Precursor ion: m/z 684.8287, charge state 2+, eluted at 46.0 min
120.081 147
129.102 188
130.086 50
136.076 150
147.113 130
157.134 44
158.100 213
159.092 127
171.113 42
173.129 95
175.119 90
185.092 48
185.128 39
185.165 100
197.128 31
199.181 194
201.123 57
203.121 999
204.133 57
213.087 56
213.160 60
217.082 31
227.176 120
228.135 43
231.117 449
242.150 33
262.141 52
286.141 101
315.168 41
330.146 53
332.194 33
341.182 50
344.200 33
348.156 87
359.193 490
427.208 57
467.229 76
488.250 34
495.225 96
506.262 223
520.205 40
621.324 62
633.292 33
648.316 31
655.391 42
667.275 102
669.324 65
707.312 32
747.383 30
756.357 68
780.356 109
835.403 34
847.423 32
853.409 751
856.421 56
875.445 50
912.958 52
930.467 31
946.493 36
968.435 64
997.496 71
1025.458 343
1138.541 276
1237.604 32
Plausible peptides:
- MVIGDPSYFPDK - high
PTMs: none
Share of listed intensity explained: 71%
Bond coverage: 11 of 11
Observed mass: 1367.643 Da
Fragment assignments: 203.12 (a2), 853.41 (y7), 359.19 (y3), 231.12 (b2), 1025.46 (y9), 1138.54 (y10), 506.26 (y4), 129.10 (y1-H2O), 136.08 (Imm-Y), 120.08 (Imm-F), 147.11 (y1), 286.14 (int IGD), 185.17 (int VI-CO), 495.23 (int PSYF), 348.16 (int PSY), 756.36 (y6), 669.32 (y5), 968.44 (y8), 213.16 (int VI), 427.21 (y7(2+)), 213.09 (int DP), 330.15 (int PSY-H2O), 262.14 (y2), 341.18 (y3-H2O), 130.09 (y1-NH3), 185.09 (int PS), 171.11 (int IG), 488.25 (y4-H2O), 835.40 (y7-H2O), 344.20 (b3), 1237.60 (y11)

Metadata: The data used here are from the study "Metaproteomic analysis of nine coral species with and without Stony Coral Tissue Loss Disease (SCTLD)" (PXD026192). Sample details: organism: Meandrina meandrites; material: coral nubbin (tissue with skeleton). Peptides were produced with trypsin as the protease. The instrument used was Orbitrap Fusion Lumos.